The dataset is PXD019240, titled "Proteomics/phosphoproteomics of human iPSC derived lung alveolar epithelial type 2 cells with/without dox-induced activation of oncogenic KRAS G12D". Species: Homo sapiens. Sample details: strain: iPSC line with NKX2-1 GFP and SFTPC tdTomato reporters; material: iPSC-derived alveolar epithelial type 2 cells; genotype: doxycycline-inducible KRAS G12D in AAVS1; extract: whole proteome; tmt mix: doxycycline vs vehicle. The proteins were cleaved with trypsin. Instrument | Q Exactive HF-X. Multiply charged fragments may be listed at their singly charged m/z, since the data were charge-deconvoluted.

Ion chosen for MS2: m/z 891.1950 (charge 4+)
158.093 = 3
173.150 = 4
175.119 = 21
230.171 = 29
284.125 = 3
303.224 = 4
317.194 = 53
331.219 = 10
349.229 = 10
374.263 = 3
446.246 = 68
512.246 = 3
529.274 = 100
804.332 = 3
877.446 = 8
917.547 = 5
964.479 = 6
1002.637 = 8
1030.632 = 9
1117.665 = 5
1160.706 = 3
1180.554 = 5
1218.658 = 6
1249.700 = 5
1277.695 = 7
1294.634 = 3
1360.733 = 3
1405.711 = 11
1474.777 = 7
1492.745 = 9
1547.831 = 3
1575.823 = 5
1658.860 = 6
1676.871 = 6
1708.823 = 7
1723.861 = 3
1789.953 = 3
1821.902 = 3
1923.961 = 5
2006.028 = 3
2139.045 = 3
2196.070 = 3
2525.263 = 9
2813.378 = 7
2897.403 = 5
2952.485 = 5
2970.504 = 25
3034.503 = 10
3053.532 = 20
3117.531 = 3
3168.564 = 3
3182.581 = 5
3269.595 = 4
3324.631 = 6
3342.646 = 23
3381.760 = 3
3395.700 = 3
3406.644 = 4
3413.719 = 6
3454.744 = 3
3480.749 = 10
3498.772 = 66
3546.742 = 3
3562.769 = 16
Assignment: (+229.16)-TN(+0.98)GK(+229.16)GISC(+57.02)M(+15.99)NTTLSESPFK(+229.16)C(+57.02)DPDAAR, very strong
Chemical formula: C140[13C]12H248N37[15N]3O51S3 | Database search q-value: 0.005 | From protein: Inorganic pyrophosphatase (PPA1, Q15181) | Residues: 235-260 | Order not shown by the fragments: G3-G5, M9-T12, S14-E15, P17-K19, C20-D21, P22-D23
Peaks accounted for:
y5	529.274
b2	446.246
y3	317.194
tag ion	230.171
y1	175.119
y10	1405.711
b1	331.219
y11	1492.745
b6	1030.632
int PFK(+229.16)C(+57.02)D	877.446
a6	1002.637
b10-CH4SO	1474.777
y13	1708.823
b8	1277.695
b12-CH4SO	1676.871
b7	1117.665
b14-NH3	1923.961
a8	1249.700
b11-CH4SO	1575.823
b5	917.547
a1	303.224
b16-H2O	2139.045
b9-CH4SO	1360.733
b13-CH4SO	1789.953
y5-NH3	512.246
y14	1821.902
b15-CH4SO	2006.028
int PDA	284.125
y1-NH3	158.093
y7	804.332